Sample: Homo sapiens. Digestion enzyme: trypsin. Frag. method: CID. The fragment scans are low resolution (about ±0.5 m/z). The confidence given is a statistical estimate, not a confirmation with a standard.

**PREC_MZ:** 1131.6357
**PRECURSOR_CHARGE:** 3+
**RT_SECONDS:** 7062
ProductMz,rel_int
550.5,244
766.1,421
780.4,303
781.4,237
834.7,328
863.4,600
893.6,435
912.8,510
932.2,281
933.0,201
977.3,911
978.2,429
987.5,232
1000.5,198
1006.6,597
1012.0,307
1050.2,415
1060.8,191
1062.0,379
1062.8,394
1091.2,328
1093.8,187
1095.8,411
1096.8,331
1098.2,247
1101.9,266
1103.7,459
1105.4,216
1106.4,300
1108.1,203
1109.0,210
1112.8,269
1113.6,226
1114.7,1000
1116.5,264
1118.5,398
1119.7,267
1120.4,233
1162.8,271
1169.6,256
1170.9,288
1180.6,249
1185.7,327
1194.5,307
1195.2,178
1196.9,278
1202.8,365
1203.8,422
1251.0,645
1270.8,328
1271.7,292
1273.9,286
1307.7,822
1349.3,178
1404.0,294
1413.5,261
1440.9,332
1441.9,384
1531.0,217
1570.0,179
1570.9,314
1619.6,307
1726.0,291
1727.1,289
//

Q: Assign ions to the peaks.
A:
mz,ion
550.5,y(3) +SSK(tmt)
780.4,y(5) +TE
893.6,y(6) +L
1006.6,y(7) +L
1169.6,y(8) +Y
1270.8,y(9) +T
1440.9,y(11) +GL
1570.0,y(12) +E
1726.0,y(14) +GV
932.2,y(15)(2+) +H
1404.0,y(24)(2+)
1202.8,b(7)
1531.0,b(10) +TVQ
766.1,b(10)(2+)
912.8,b(13)(2+) +HGV
977.3,b(14)(2+) +E
1062.0,b(16)(2+) +GL
1112.8,b(17)(2+) +T
1194.5,b(18)(2+) +Y
1251.0,b(19)(2+) +L
1307.7,b(20)(2+) +L
1413.5,b(22)-18(2+)
834.7,b(11)(2+) or y(13)(2+)
863.4,b(12)(2+) or y(14)(2+)
1271.7,y(9) isotope
1727.1,y(14) isotope

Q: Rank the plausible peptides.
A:
#1 (tmt)-K(tmt)LNVSSDTVQHGVEGLTYLLTESSK(tmt) - 99%

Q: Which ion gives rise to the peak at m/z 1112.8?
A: m/z 1112.8 is due to b(17)(2+), that is, the first 17 residues (KLNVSSDTVQHGVEGLT), charge 2+.

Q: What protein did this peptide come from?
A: COMM domain-containing protein 2 (COMMD2, Q86X83), residues 50 to 74.